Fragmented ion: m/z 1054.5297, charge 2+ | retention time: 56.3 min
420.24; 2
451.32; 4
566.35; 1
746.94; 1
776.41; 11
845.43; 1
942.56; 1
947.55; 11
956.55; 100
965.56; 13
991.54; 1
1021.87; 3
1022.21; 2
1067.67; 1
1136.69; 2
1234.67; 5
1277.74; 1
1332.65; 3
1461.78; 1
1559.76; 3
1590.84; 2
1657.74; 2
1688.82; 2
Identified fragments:
ion	m/z
b4	776.41
y5-H3PO4	1234.67
y1	451.32
y5	1332.65
b8-H3PO4	1559.76
b1	420.24
b8	1657.74
y8-H3PO4	1590.84
y8	1688.82
b5-H3PO4	845.43
b6-H3PO4	1277.74
y4-H3PO4	1067.67
y2	566.35
Assignment: [TMTpro]-DLQDS[Phospho]K[TMTpro]S[Phospho]DK[TMTpro]
Match probability: 0.99
Mods: a TMTpro tag on the N-terminus, phosphorylation on S5, a TMTpro tag on K6, phosphorylation on S7 and a TMTpro tag on K9 | Error: +1.3 ppm | Source protein: Casein kinase II subunit beta (PF3D7_1103700, Q8IIW5) | Position in protein: 9-17 | Organism: Plasmodium falciparum | Observed mass: 2107.045 Da | Order not shown by the fragments: L2-D4, S5-S7

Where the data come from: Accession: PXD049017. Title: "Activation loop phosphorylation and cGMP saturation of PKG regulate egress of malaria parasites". Sample: Plasmodium falciparum 3D7. Conditions of this sample: strain: 3D7; material: schizonts; treatment: compound 2 for 2 h then washout for 15 min; extract: phosphopeptides (SMOAC TiO2 and Fe-NTA), high pH reversed-phase fraction; tmt mix: PKG-GFP control, pkg T695A and pkg T695E lines (rapamycin treated), 3 biological x 2 technical replicates; fraction: 4. The peptides result from digestion with trypsin. Instrument: Orbitrap Eclipse (fragmentation by CID).